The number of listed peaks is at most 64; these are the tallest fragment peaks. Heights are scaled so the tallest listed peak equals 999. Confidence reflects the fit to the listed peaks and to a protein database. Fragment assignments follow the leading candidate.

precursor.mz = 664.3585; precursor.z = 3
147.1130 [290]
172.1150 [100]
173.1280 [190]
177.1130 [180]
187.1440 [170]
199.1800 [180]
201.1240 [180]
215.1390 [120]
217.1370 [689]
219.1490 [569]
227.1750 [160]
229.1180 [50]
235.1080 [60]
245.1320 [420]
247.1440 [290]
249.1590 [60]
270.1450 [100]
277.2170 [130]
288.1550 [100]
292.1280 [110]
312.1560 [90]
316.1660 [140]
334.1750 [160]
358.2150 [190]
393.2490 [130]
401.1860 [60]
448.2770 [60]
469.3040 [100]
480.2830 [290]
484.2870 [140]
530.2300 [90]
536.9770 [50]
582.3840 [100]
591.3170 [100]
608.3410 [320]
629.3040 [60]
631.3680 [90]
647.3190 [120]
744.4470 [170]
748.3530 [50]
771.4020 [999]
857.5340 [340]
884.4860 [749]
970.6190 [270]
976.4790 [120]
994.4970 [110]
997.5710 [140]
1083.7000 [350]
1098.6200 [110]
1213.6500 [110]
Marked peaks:
- y1, 147.1130
- y3, 393.2490
- y4, 480.2830
- y5, 608.3410
- y6, 771.4020
- y7, 884.4860
- y8, 997.5710
- y9, 1098.6200
- y10, 1213.6500
- b2, 247.1440
- b3, 334.1750
- b9, 994.4970
- y5-NH3, 591.3170
- b3-H2O, 316.1660
- b6-H2O, 647.3190
- b9-H2O, 976.4790
- a2, 219.1490
- internal SI-CO, 173.1280
- internal TL-CO, 187.1440
- internal LL-CO, 199.1800
- internal SI, 201.1240
- internal TL, 215.1390
- internal ML-CO, 217.1370
- internal LL, 227.1750
- internal LD, 229.1180
- internal FS, 235.1080
- internal ML, 245.1320
- internal SIS-H2O, 270.1450
- internal SIS, 288.1550
- internal YQ, 292.1280
Assignment: VFSISMLDTLLYQSFVK
Match confidence: 99%
Modifications: none | Calculated mass: 1990.0485 Da | Matched intensity: 73% | Cleavages seen: 11 of 16 | Precursor neutral mass: 1990.054 Da | Order not fixed by the main ion series: V1-F2, I4-L7, F15-V16

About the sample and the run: Sample from Mus musculus. Conditions of this sample: material: brain. Digestion of the proteins employed trypsin. Measured on Q Exactive.